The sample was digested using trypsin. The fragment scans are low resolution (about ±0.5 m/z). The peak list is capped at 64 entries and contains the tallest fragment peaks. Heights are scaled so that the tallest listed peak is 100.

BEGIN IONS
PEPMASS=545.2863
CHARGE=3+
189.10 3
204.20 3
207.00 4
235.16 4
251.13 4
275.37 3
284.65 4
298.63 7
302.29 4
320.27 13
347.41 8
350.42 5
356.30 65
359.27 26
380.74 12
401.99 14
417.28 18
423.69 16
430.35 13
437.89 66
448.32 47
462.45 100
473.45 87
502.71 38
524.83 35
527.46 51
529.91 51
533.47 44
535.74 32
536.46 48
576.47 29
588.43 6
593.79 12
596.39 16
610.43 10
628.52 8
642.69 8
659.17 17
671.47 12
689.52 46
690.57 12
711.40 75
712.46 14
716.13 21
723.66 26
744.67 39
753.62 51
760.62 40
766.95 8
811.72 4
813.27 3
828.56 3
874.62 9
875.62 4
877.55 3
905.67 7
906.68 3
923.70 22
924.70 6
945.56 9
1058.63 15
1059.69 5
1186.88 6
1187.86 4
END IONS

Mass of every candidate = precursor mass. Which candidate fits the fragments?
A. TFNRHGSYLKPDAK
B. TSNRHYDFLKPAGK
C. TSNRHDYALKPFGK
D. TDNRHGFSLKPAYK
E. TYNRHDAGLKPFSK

The answer is C, TSNRHDYALKPFGK. Ion matches (b and y): 5 for A, 16 for B, 27 for C, 4 for D and 5 for E.

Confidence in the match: high, 99%
Marked peaks:
m/z 204.20: y2
m/z 448.32: y4
m/z 576.47: y5
m/z 689.52: y6
m/z 760.62: y7
m/z 380.74: y7(2+)
m/z 923.70: y8
m/z 462.45: y8(2+)
m/z 588.43: y10(2+)
m/z 723.66: y12(2+)
m/z 766.95: y13(2+)
m/z 189.10: b2
m/z 596.39: b5
m/z 711.40: b6
m/z 356.30: b6(2+)
m/z 437.89: b7(2+)
m/z 945.56: b8
m/z 473.45: b8(2+)
m/z 1058.63: b9
m/z 529.91: b9(2+)
m/z 593.79: b10(2+)
m/z 642.69: b11(2+)
m/z 716.13: b12(2+)
m/z 744.67: b13(2+)
m/z 430.35: y4-H2O
m/z 671.47: y6-H2O
m/z 690.57: y6+i
m/z 712.46: b6+i
m/z 924.70: y8+i
m/z 1059.69: b9+i